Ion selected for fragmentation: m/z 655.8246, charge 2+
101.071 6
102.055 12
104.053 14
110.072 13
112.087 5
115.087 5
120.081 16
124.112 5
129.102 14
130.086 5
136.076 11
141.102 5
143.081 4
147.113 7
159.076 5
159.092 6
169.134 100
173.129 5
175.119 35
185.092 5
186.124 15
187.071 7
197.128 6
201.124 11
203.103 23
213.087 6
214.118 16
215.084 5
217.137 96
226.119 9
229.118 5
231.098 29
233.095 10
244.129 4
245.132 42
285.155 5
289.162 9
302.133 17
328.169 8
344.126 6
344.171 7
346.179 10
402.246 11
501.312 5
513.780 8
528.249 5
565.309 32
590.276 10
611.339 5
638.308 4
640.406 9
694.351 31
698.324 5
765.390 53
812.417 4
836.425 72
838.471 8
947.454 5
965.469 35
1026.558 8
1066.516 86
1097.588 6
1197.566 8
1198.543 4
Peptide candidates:
1) LMTEAAEYLNR | secure
Modifications: none
Mass error: +0.8 ppm
Explained intensity: 66%
Bond coverage: 10 of 10
From protein: PfaD family protein (MXAN_3934, Q1D5F9)
Observed mass: 1309.635 Da
Order not fixed by the main ion series: none
Peak annotations: y1 +R at 175.12 | y2 +N at 289.16 | y3 +L at 402.25 | y4 +Y at 565.31 | y5 +E at 694.35 | y6 +A at 765.39 | y7 +A at 836.43 | y8 +E at 965.47 | y9 +T at 1066.52 | y10 +M at 1197.57 | b2 +LM at 245.13 | b3 +T at 346.18 | y8-H2O at 947.45 | y10-H2O++ at 590.28 | b3-H2O at 328.17 | b5-H2O at 528.25 | a2 at 217.14 | internal-AA-CO at 115.09 | internal-AA at 143.08 | internal-TE-CO at 203.10 | internal-TE-H2O at 213.09 | internal-MT-H2O at 215.08 | internal-TE at 231.10 | internal-MT at 233.10 | internal-TEA at 302.13 | immonium E at 102.06 | immonium M at 104.05 | immonium R-NH3 at 112.09 | immonium Y at 136.08

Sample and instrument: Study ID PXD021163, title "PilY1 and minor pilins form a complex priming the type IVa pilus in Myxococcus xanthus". The sample comes from Myxococcus xanthus DK 1622. Sample details: strain: DK1622 derivative. The digest was prepared with trypsin. Spectrometer: Q Exactive.